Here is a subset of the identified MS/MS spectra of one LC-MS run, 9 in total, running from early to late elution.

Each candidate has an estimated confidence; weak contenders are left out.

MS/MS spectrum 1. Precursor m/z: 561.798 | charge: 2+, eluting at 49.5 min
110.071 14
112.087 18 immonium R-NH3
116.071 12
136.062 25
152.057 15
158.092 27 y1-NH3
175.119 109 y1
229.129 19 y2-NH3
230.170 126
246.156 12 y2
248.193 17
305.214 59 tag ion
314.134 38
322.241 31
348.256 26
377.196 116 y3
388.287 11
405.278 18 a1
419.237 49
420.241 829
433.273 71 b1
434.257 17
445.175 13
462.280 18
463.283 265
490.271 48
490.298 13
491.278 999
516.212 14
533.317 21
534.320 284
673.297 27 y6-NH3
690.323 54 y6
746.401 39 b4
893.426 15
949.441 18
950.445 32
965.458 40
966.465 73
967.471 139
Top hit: [TMTpro]-QPTDMAR
Estimated confidence: 90%
Molecular formula: C40[13C]7H80N12[15N]2O15S
Explained intensity: 15%
Observed mass: 1121.581 Da

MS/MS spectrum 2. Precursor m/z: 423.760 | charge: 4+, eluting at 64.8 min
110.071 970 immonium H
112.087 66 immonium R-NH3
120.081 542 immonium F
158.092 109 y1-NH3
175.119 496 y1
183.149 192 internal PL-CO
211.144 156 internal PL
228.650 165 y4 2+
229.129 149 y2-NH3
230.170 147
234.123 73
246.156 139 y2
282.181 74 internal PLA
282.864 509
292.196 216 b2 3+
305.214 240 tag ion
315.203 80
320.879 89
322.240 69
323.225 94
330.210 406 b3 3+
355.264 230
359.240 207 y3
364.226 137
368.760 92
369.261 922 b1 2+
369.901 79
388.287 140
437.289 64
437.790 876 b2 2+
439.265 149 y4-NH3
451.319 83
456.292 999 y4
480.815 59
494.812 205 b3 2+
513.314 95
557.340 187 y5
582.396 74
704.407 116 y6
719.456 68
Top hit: [TMTpro]-K[TMTpro]HNFTPLAR
Estimated confidence: 99%
Molecular formula: C65[13C]14H128N18[15N]4O18
Explained intensity: 78%
Taxon: Homo sapiens
Observed mass: 1691.011 Da

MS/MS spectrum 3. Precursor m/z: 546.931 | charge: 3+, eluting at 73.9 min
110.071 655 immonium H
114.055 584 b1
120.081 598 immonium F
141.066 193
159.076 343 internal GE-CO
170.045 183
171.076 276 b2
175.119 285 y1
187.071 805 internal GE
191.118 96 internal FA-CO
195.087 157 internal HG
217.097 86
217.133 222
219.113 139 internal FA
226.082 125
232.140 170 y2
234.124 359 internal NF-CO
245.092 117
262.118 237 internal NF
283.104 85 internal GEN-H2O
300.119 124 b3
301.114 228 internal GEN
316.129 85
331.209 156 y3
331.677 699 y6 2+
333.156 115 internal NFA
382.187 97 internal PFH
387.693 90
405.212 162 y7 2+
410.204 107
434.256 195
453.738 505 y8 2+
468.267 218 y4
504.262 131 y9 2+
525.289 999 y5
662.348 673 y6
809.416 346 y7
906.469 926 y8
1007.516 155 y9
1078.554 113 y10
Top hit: [Acetyl]-AGENFATPFHGHVGR
Estimated confidence: 99%
Molecular formula: C73H103N23O21
Explained intensity: 88%
Taxon: Homo sapiens
Observed mass: 1637.771 Da

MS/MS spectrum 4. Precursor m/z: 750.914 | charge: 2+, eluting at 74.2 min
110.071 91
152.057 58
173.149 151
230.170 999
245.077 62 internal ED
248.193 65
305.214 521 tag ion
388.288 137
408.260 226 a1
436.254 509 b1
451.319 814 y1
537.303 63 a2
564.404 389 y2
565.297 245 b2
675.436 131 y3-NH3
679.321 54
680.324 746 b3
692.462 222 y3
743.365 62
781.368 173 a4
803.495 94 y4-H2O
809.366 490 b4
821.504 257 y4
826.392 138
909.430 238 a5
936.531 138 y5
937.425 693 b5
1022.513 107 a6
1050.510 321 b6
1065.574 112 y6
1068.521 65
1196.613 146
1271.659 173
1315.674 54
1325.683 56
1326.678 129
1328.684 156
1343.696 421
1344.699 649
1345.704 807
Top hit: [TMTpro]-MEDEQLK[TMTpro]
Estimated confidence: 99%
Molecular formula: C52[13C]14H111N11[15N]4O21S
Explained intensity: 60%
Taxon: Homo sapiens
Observed mass: 1499.813 Da

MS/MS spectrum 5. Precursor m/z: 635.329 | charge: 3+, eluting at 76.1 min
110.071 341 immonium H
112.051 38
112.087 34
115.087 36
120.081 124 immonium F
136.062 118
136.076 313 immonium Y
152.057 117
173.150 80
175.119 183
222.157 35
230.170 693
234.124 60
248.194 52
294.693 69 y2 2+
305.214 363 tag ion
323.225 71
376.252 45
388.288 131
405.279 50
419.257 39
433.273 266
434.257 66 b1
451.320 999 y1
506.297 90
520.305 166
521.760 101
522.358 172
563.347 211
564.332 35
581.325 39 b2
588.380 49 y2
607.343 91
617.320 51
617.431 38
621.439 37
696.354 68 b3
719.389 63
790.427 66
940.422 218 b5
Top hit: [TMTpro]-EFDEDVYNHK[TMTpro]
Estimated confidence: 99%
Molecular formula: C73[13C]14H128N16[15N]4O27
Explained intensity: 46%
Taxon: Homo sapiens
Observed mass: 1902.965 Da

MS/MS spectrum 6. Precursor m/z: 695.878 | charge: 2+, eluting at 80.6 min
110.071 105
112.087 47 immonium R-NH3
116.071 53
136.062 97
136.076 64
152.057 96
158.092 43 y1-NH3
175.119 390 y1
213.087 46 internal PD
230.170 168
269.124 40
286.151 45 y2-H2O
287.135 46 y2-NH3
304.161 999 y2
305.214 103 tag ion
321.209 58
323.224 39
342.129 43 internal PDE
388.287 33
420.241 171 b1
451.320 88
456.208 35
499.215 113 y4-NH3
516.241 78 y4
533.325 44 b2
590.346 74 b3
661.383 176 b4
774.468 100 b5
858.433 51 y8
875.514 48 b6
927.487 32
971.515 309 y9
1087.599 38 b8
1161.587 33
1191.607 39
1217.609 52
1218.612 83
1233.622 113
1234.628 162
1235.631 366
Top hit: [TMTpro]-DLGALTPDER
Estimated confidence: 99%
Molecular formula: C53[13C]7H100N14[15N]2O21
Explained intensity: 63%
Taxon: Homo sapiens
Observed mass: 1389.741 Da

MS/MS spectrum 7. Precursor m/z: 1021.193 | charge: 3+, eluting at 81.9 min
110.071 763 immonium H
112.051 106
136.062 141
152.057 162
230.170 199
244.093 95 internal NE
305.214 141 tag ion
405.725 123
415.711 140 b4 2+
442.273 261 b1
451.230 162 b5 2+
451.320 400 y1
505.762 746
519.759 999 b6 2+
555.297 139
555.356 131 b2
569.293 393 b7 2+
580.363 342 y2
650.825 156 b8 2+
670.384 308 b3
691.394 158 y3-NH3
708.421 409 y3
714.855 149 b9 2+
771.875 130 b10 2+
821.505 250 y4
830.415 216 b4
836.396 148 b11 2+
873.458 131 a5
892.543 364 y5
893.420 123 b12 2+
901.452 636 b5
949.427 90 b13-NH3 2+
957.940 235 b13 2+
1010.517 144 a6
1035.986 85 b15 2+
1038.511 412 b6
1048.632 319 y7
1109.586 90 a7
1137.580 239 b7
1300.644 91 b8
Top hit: [TMTpro]-HIDC[Carbamidomethyl]AHVYQNENEVGVAIQEK[TMTpro]
Estimated confidence: 99%
Molecular formula: C120[13C]14H211N33[15N]4O42S
Explained intensity: 84%
Taxon: Homo sapiens
Observed mass: 3060.557 Da

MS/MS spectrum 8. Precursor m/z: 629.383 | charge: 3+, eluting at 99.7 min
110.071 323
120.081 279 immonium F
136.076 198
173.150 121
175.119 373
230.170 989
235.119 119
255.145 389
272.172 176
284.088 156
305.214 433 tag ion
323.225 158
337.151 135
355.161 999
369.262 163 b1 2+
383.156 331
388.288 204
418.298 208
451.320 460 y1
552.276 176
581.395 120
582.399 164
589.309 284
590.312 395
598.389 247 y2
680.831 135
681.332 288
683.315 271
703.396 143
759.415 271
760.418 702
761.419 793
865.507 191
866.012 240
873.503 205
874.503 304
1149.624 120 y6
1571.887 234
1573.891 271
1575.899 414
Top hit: [TMTpro]-K[TMTpro]FFQEFK[TMTpro]
Estimated confidence: 90%
Molecular formula: C73[13C]21H143N13[15N]6O20
Explained intensity: 14%
Taxon: Homo sapiens
Observed mass: 1885.127 Da

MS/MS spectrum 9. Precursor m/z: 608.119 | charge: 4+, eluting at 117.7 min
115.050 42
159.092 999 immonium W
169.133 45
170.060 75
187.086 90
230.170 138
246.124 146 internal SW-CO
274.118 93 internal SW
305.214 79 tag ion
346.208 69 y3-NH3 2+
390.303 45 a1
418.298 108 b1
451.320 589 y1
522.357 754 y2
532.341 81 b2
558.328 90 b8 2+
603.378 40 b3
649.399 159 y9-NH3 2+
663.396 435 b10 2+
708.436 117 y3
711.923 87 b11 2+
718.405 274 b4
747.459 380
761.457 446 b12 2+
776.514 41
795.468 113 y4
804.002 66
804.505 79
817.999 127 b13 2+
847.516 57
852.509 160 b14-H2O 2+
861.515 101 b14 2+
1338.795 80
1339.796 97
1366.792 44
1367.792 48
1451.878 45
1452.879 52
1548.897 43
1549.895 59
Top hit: [TMTpro]-INADIAGRPLPVISWAK[TMTpro]
Estimated confidence: 99%
Molecular formula: C100[13C]14H187N25[15N]4O28
Explained intensity: 78%
Taxon: Homo sapiens
Observed mass: 2428.447 Da

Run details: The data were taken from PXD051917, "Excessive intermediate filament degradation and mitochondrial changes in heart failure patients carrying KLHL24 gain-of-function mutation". Species: Homo sapiens. The study asks how a gain-of-function mutation in the ubiquitin ligase adaptor KLHL24 causes heart failure. It compares patient-derived induced pluripotent stem cell cardiomyocytes carrying the mutation with gene-repaired isogenic controls by TMT proteomics, and patient left ventricle tissue with control tissue by label-free proteomics. Cardiomyocytes were lysed in SDS, reduced, alkylated, digested with trypsin, labelled with TMTpro, pooled and split into 20 high-pH fractions. FFPE heart tissue was digested label-free. Both were run on nanoLC C18 with Orbitrap Exploris 480 DDA. Proteolysis was carried out with trypsin. The instrument was Orbitrap Exploris 480, and the fragmentation method was HCD.